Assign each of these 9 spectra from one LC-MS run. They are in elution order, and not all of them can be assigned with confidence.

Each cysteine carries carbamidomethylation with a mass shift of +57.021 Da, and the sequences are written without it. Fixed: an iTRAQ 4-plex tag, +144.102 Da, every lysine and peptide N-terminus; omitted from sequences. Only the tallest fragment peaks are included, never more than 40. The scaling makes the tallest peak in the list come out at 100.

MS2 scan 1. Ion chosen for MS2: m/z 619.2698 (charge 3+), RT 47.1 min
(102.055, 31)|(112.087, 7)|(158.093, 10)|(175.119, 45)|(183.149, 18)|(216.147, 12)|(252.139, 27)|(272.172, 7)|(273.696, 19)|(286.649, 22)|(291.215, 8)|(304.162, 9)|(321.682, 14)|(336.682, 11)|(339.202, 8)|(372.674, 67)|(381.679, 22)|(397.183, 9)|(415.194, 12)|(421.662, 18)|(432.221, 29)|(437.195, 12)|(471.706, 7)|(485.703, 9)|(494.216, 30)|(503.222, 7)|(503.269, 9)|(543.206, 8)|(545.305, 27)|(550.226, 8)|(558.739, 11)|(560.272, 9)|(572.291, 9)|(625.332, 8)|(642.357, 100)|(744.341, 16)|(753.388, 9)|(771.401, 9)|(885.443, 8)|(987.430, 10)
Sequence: SRDS(ph)GDENEPIQER
How sure: firm
Lower-ranked matches: none close
Ions assigned:
immonium E	102.055
immonium R-NH3	112.087
y1-NH3+	158.093
y1+	175.119
b3++	252.139
b4-H3PO4++	286.649
y2+	304.162
y5++	321.682
PIQ internal	339.202
b6-H3PO4++	372.674
y3-NH3+	415.194
b6++	421.662
y3+	432.221
b7-H3PO4++	437.195
b8-H3PO4++	494.216
b3+	503.269
b8++	543.206
y4+	545.305
b9-H3PO4++	558.739
b4-H3PO4+	572.291
y5-NH3+	625.332
y5+	642.357
b6-H3PO4+	744.341
y6-H2O+	753.388
y6+	771.401
y7+	885.443
b8-H3PO4+	987.430

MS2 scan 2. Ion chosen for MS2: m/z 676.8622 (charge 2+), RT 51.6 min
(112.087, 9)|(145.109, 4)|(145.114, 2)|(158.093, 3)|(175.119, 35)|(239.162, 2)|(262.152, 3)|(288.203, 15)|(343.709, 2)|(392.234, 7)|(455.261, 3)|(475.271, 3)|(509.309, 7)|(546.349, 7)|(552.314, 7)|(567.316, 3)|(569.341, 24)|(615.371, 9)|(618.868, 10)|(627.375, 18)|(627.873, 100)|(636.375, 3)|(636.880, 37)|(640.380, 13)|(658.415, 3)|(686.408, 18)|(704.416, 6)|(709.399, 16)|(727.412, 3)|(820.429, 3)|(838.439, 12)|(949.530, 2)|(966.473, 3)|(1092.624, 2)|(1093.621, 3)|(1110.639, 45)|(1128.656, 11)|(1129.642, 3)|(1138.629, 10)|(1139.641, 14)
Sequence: KES(ph)APPSLR
How sure: firm
Lower-ranked matches: none close
Ions assigned:
immonium R-NH3	112.087
cleaved tag	145.109
y1-NH3+	158.093
y1+	175.119
y2+	288.203
b4-H3PO4++	343.709
b5-H3PO4++	392.234
y4-NH3+	455.261
b2+	546.349
y5-NH3+	552.314
y5+	569.341
b3-H3PO4+	615.371
precursor-H3PO4++	627.873
y6+	640.380
b4-H3PO4+	686.408
y7-H3PO4+	709.399
y8-H3PO4+	838.439

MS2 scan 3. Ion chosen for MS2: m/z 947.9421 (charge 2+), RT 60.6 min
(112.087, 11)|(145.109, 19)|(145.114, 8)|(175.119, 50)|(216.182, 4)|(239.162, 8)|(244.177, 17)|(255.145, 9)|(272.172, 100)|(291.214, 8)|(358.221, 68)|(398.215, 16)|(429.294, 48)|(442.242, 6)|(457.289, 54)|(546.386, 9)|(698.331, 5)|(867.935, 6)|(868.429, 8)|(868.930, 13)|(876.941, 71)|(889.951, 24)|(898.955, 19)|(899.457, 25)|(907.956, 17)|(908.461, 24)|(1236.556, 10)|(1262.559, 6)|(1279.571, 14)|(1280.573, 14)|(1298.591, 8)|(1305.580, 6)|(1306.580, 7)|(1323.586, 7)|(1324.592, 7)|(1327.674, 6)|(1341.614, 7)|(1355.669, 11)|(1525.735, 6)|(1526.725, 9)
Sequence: VNVPEESRNGETS(ph)PR
How sure: good
Lower-ranked matches: none close
Ions assigned:
immonium R-NH3	112.087
cleaved tag	145.109
y1+	175.119
a1+	216.182
b1+	244.177
y2-NH3+	255.145
y2+	272.172
b2+	358.221
a3+	429.294
y4-H3PO4+	442.242
b3+	457.289
precursor-H3PO4++	898.955
b7+	899.457
a11+	1327.674
b11+	1355.669
b13-H3PO4+	1525.735

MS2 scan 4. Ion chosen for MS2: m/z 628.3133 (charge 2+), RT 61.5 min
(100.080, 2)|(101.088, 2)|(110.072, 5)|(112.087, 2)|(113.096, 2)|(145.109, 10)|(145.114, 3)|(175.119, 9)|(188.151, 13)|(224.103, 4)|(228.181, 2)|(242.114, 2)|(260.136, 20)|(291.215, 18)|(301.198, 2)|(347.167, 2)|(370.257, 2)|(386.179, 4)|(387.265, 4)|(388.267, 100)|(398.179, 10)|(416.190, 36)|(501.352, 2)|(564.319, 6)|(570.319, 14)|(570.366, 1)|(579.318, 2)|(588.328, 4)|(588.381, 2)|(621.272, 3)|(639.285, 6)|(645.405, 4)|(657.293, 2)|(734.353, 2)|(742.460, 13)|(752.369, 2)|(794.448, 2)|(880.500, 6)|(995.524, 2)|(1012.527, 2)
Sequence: DSS(ph)PGSLPK
How sure: firm
Lower-ranked matches: none close
Ions assigned:
cleaved tag	145.109
PGS-H2O internal	224.103
PGS internal	242.114
b1+	260.136
y1+	291.215
b2+	347.167
y2-H2O+	370.257
y2+	388.267
b3-H3PO4+	416.190
y3+	501.352
precursor-H3PO4++	579.318
y4+	588.381
y5+	645.405
b6-H3PO4+	657.293
y6+	742.460

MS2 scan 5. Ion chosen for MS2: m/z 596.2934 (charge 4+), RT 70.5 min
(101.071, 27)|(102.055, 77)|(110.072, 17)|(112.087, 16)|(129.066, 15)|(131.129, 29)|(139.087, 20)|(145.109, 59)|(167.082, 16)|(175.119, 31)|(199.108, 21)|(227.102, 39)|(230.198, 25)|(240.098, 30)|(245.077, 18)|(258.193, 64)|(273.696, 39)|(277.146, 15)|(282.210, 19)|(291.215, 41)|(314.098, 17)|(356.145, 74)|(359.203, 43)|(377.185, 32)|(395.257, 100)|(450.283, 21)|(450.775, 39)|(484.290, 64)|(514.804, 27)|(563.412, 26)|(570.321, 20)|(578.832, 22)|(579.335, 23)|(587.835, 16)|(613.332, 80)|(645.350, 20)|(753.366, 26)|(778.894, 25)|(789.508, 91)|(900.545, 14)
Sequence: LPEEPS(ph)SEDEQQPEKK
How sure: tentative
Lower-ranked matches: LPEEPSS(ph)EDEQQPEKK (tentative)
Positional isomers that this scan does not fully resolve.
Ions assigned (best match):
immonium Q	101.071
immonium E	102.055
cleaved tag	145.109
PE-CO internal	199.108
PE internal	227.102
a1+	230.198
ED internal	245.077
b1+	258.193
y2-NH3++	273.696
y2++	282.210
y1+	291.215
PEE internal	356.145
y4++	395.257
y5-H2O++	450.283
y5-NH3++	450.775
b3+	484.290
y6-NH3++	514.804
y2+	563.412
y7-H2O++	578.832
y7-H2O++ isotope	579.335
y7++	587.835
b4+	613.332
y8++	645.350
y4+	789.508
y5-NH3+	900.545

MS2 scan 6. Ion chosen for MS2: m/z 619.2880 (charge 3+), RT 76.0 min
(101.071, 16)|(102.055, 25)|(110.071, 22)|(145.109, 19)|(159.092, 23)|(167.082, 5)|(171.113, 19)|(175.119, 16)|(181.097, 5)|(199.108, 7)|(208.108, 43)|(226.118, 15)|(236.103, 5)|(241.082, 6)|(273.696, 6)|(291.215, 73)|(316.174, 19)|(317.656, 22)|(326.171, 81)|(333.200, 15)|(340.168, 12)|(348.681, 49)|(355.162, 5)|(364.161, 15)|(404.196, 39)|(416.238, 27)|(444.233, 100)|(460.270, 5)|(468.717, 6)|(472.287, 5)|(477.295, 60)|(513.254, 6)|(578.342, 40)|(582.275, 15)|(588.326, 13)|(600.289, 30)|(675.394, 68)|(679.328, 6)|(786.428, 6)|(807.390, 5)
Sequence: GGGQSS(ph)PQEEPTWK
How sure: fair
Lower-ranked matches: GGGQS(ph)SPQEEPTWK (speculative)
Positional isomers that this scan does not fully resolve.
Ions assigned (best match):
immonium Q	101.071
immonium E	102.055
cleaved tag	145.109
immonium W	159.092
PT-CO internal	171.113
PT-H2O internal	181.097
PT internal	199.108
PQ internal	226.118
y1+	291.215
b3+	316.174
PQE internal	355.162
a4+	416.238
b4+	444.233
y2-NH3+	460.270
y2+	477.295
b5-H2O+	513.254
y3+	578.342
b6-H3PO4+	600.289
y4+	675.394
y5-H2O+	786.428

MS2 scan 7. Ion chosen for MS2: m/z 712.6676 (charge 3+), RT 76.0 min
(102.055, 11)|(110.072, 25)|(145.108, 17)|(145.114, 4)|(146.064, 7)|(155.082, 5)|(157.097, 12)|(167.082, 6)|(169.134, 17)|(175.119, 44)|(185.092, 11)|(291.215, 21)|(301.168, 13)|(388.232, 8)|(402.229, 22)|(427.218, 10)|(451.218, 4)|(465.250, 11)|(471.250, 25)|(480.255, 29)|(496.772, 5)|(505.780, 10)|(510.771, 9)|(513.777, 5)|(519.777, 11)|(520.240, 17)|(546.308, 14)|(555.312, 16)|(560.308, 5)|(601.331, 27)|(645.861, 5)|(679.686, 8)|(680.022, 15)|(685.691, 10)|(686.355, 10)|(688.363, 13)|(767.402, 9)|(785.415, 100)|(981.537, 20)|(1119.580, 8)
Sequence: TS(ph)SKESS(ph)PVPSPTLDR
How sure: speculative
Lower-ranked matches: T(ph)SSKESS(ph)PVPSPTLDR (speculative); TSS(ph)KESS(ph)PVPSPTLDR (speculative); TS(ph)SKES(ph)SPVPSPTLDR (speculative)
Positional isomers that this scan does not fully resolve.
Ions assigned (best match):
immonium E	102.055
cleaved tag	145.108
PS-CO internal	157.097
PS-H2O internal	167.082
y1+	175.119
PS internal	185.092
y5++	301.168
b5-H3PO4++	402.229
PTLD internal	427.218
b5++	451.218
y5+	601.331
y6+	688.363
y7-H2O+	767.402
y7+	785.415
y9+	981.537

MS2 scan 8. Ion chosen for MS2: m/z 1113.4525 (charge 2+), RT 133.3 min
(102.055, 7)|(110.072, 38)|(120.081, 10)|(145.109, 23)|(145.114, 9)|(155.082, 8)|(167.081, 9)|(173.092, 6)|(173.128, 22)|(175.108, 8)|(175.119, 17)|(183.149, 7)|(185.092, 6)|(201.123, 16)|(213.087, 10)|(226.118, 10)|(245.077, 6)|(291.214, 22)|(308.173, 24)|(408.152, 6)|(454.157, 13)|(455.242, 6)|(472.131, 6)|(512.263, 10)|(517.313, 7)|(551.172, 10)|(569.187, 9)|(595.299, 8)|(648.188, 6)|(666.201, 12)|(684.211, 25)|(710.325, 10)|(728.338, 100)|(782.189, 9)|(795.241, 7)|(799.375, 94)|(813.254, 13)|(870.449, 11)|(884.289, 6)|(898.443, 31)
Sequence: YFGTDAVPDGS(ph)DDDEAATVG
How sure: fair
Lower-ranked matches: YFGTDAVPDGSDDDEAAT(ph)VG (speculative)
Positional isomers that this scan does not fully resolve.
Ions assigned (best match):
immonium E	102.055
immonium F	120.081
cleaved tag	145.109
AT-H2O internal	155.082
AT internal	173.092
TV-CO internal	173.128
y2+	175.108
PD-CO internal	185.092
TV internal	201.123
PD internal	213.087
DE internal	245.077
b1+	308.173
b2+	455.242
b3+	512.263
b4-H2O+	595.299
b5-H2O+	710.325
b5+	728.338
b6+	799.375
a7+	870.449
b7+	898.443

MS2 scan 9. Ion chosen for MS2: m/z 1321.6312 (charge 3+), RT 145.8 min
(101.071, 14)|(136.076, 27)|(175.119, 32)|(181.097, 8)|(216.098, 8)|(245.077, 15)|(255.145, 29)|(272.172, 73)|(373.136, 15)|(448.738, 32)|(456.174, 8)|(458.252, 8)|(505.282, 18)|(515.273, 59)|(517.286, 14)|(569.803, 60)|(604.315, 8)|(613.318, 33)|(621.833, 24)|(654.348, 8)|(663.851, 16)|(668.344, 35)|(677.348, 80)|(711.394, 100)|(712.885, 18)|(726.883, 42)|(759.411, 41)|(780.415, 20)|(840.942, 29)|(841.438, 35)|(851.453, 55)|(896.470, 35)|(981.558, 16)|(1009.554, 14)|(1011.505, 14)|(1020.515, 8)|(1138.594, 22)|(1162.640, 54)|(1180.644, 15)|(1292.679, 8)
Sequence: TDRLEHLESQVLDEQTYQEDEPTIAS(ph)PVGWPR
How sure: firm
Lower-ranked matches: none close
Ions assigned:
immonium Q	101.071
immonium Y	136.076
y1+	175.119
SQ internal	216.098
DE internal	245.077
y2-NH3+	255.145
y2+	272.172
DEQ internal	373.136
b6++	448.738
y3+	458.252
b7++	505.282
y4+	515.273
b3+	517.286
b8++	569.803
b9-H2O++	604.315
b9++	613.318
b10-H2O++	668.344
b10++	677.348
y6+	711.394
b11++	726.883
b5+	759.411
y7-H3PO4+	780.415
b13++	840.942
b13++ isotope	841.438
y8-H3PO4+	851.453
b6+	896.470
a7+	981.558
b7+	1009.554
b16-NH3++	1011.505
b8+	1138.594
y11-H3PO4+	1162.640

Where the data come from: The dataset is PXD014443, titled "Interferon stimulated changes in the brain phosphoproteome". Biological source: Mus musculus. Urea/thiourea lysis, reduction/alkylation, trypsin digestion, 4-plex iTRAQ labelling, phosphopeptide enrichment into single, multi and non-phosphorylated pools, offline HILIC fractionation (10 fractions), DDA on Q Exactive Plus. Experimental condition: material: primary astrocytes; extract: singly phosphorylated peptides; fraction: 2. The protease here was trypsin.